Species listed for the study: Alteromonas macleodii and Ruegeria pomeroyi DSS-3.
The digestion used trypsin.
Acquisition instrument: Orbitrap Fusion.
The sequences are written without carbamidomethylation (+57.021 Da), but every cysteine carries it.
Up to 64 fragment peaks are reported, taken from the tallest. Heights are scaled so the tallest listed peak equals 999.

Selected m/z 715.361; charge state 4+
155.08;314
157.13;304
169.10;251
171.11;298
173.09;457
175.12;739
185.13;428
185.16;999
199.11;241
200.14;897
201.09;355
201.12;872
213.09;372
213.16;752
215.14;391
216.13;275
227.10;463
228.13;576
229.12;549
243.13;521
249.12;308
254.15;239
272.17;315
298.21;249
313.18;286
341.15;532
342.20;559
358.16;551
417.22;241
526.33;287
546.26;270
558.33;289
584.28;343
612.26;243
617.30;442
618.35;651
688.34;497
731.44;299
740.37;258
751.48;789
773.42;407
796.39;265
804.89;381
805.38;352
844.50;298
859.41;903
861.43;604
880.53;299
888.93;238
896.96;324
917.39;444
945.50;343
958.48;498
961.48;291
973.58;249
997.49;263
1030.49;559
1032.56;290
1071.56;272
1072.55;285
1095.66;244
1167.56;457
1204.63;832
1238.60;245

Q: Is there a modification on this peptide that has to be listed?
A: No modifications to list.

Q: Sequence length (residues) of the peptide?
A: 26 amino acid residues.

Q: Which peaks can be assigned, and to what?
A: 175.12 (y1) | 417.22 (y3) | 546.26 (y4) | 617.30 (y5) | 688.34 (y6) | 1030.49 (y9) | 1167.56 (y10) | 584.28 (y10++) | 1238.60 (y11) | 740.37 (y13++) | 804.89 (y14++) | 861.43 (y15++) | 896.96 (y16++) | 961.48 (y17++) | 213.16 (b2) | 342.20 (b3) | 526.33 (b5) | 796.39 (y14-NH3++) | 185.16 (a2) | 313.18 (internal QLA) | 341.15 (internal PDQ) | 612.26 (internal PDQAEA)

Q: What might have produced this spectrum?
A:
  VLEIAPDQAEALEQLAHLNDAAENQR (99%)

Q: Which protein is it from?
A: TPR/sulfotransferase domain protein (SPO2903, Q5LPE5, Ruegeria pomeroyi), residues 231 to 256.

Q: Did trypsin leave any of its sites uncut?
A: No, none.

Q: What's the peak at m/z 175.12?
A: The peak at m/z 175.12 is assigned to y1, which represents the last residue (R), charge 1+.